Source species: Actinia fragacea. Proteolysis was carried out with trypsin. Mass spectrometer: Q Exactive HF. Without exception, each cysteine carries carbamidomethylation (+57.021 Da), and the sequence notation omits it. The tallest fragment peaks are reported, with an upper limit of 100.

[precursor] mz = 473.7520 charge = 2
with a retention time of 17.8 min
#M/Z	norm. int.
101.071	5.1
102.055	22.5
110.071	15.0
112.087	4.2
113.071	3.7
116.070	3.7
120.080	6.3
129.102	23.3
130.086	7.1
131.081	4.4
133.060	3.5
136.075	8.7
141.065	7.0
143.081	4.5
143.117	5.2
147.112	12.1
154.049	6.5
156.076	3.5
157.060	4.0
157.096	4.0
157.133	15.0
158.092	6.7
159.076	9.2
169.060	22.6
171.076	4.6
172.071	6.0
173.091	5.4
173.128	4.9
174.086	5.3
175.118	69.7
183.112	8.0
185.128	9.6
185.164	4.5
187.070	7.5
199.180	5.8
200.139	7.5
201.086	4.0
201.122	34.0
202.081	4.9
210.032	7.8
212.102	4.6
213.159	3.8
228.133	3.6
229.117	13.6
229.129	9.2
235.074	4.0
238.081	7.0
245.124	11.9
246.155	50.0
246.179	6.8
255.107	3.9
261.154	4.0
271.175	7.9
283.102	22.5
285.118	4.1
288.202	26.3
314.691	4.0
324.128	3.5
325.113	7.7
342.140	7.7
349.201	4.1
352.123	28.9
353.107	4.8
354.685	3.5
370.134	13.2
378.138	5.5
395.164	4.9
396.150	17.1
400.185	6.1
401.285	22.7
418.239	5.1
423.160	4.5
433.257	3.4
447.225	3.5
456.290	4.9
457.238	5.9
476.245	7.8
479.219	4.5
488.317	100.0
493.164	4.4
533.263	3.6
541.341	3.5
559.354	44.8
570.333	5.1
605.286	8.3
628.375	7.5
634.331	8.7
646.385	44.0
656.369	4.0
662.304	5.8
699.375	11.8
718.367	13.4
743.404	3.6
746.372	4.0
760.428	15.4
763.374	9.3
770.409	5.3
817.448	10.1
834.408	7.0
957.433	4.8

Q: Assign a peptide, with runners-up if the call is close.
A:
1) EGNSASLIR | firm

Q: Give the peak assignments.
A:
mz,ion
102.055,a1
112.087,R-NH3 immonium
158.092,y1-NH3
159.076,a2
169.060,b2-H2O
172.071,internal GN
173.128,internal SL-CO
174.086,internal NS-CO
175.118,y1
183.112,internal SL-H2O
187.070,b2
201.122,internal SL
202.081,internal NS
271.175,y2-NH3
283.102,b3-H2O
288.202,y2
314.691,y6-H2O++
370.134,b4-H2O
401.285,y3
488.317,y4
541.341,y5-H2O
559.354,y5
628.375,y6-H2O
646.385,y6
743.404,y7-NH3
760.428,y7
817.448,y8

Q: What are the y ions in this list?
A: y1, y2, y3, y4, y5, y6, y7 and y8.

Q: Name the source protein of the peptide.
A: Hemicentin-1-like (LOC116308725, A0A6P8J4T8, Actinia tenebrosa), residues 902 to 910.

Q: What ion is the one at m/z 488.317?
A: m/z 488.317 represents y4, namely the last 4 residues (SLIR), charge 1+.

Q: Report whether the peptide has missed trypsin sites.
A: None.